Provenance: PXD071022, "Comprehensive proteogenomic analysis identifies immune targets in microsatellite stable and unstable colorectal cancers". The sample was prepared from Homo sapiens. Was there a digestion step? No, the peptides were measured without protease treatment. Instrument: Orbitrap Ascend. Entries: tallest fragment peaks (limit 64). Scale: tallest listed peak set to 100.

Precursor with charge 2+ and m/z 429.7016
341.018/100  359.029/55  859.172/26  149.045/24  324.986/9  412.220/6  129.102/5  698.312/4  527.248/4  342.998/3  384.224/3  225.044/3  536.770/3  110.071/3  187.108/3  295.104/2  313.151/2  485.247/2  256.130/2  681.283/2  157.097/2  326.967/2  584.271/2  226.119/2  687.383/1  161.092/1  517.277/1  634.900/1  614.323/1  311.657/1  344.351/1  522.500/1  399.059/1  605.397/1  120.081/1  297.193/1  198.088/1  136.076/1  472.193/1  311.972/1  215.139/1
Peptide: SPAGVDGNAA
Confidence: highly likely
Mods: none; Elemental formula: C34H55N11O15; Calculated mass: 857.3879 Da; Mass error: +0.9 ppm; Intensity explained: 10%; Bond coverage: 6 of 9; Taxon: Homo sapiens; Neutral mass: 857.389 Da; Residues whose order the peaks leave open: S1-A3
Marked peaks:
ion	m/z
a2	157.097
y2	161.092
b3	256.130
b4	313.151
a5	384.224
b5	412.220
b6	527.248
b7	584.271
b8-NH3	681.283
b8	698.312